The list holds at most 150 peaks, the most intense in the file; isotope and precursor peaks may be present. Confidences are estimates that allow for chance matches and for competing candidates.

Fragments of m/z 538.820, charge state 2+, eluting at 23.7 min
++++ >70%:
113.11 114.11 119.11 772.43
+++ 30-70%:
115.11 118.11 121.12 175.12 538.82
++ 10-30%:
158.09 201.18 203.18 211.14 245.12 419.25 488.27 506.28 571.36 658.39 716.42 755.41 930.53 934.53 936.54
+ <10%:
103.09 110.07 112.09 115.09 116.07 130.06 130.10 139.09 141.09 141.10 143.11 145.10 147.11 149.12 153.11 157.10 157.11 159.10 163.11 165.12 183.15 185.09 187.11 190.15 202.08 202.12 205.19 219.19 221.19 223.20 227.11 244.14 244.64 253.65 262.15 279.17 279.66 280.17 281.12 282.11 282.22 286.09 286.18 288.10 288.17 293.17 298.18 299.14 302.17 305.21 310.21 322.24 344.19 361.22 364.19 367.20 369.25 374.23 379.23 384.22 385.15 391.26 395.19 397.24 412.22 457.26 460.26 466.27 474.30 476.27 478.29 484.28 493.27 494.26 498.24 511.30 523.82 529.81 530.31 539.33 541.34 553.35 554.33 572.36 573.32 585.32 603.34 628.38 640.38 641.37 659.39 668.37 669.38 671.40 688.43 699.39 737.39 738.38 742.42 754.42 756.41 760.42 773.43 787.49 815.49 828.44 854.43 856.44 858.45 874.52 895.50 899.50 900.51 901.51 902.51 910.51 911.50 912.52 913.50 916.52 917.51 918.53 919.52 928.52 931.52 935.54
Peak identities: 175.12 y(1) +R, 262.15 y(2) +S, 361.22 y(3) +V, 474.30 y(4) +L, 571.36 y(5) +P, 286.18 y(5)++, 658.39 y(6) +S, 419.25 b(1) +[iTRAQ8plex]-N, 506.28 b(2) +S, 603.34 b(3) +P, 716.42 b(4) +L, 815.49 b(5) +V, 157.11 y(1)-H2O, 158.09 y(1)-NH3, 244.14 y(2)-H2O, 245.12 y(2)-NH3, 344.19 y(3)-NH3, 554.33 y(5)-NH3, 640.38 y(6)-H2O, 641.37 y(6)-NH3, 488.27 b(2)-H2O, 585.32 b(3)-H2O, 699.39 b(4)-NH3, 391.26 a(1), 478.29 a(2), 688.43 a(4), 787.49 a(5), 529.81 precursor-H2O++, 530.31 precursor-NH3++, 538.82 precursor++, 280.17 SPL-H2O internal, 298.18 SPL internal, 310.21 PLV internal, 397.24 SPLV internal, 112.09 imm(R-NH3), 113.11 reporter ion, 114.11 reporter ion, 115.11 reporter ion, 118.11 reporter ion, 119.11 reporter ion, 121.12 reporter ion, 539.33 precursor++ isotope, 572.36 y(5) isotope, 659.39 y(6) isotope
Assignment: [iTRAQ8plex]-NSPLVSR
Confidence: near certain, 99%
Also possible: none close
Molecular formula: C39[13C]7H81N14[15N]O14 | Calculated monoisotopic mass: 1075.6293 Da | Explained intensity: 61% | Bond coverage: 6 of 6 | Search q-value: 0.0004 | Organism: Capra hircus | Neutral mass: 1075.625 Da | Order not fixed by the main ion series: none

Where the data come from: Taxonomy: Capra hircus. Sample details: strain: Anhui white goat; material: ovary; itraq mix: prepubertal and pubertal ovaries. Proteins were subjected to digestion with trypsin. What were the spectra measured on? Q Exactive HF.